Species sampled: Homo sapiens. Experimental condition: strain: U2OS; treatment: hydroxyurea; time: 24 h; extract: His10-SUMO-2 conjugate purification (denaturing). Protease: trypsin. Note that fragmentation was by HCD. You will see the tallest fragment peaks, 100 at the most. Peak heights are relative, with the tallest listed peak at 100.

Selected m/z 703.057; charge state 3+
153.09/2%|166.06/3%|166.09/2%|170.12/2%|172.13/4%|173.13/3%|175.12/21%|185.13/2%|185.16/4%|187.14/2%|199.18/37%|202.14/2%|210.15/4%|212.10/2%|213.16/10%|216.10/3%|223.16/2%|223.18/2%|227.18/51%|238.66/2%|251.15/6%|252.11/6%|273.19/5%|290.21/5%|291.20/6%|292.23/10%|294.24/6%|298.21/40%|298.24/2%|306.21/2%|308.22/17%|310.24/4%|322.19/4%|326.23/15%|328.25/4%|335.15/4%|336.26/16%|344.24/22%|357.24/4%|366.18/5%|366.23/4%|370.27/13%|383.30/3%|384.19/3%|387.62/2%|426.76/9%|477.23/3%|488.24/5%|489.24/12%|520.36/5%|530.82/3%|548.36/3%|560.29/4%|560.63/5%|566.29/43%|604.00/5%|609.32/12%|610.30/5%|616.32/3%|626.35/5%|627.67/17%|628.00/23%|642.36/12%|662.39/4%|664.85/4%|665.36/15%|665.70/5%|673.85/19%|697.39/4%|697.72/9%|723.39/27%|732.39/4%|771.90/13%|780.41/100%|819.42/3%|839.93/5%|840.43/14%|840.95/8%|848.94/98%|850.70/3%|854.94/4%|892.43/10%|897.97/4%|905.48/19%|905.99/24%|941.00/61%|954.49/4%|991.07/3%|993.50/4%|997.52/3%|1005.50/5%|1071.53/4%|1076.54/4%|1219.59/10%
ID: LLALHNVSFMELLSAHRR
Chance of being right: 0.99
Modifications: none; Molecular formula: C94H155N29O24S; Share of listed intensity explained: 62%; Cleavages seen: 9 of 17; Taxon: Homo sapiens; Neutral mass: 2106.149 Da; Residues the ladder does not order: S8-E11, S14-R17
Peak annotations:
780.41,y13^2
848.94,y14^2
941.00,y16^2
227.18,b2
298.21,b3
199.18,a2
723.39,y12^2
905.99,y15^2 M+1
628.00,y16^3 M+1
175.12,y1
673.85,y11^2
905.48,y15^2
627.67,y16^3
840.43,y14-NH3^2
771.90,y13-NH3^2
609.32,y5-NH3
426.76,y7^2
697.72,precursor-NH3^3 M+1
252.11,int HN
251.15,int LH
520.36,a5
626.35,y5
839.93,y14-H2O^2
662.39,b6
664.85,y11-H2O^2
697.39,precursor-NH3^3
548.36,b5
185.13,int LA
223.16,int LH-CO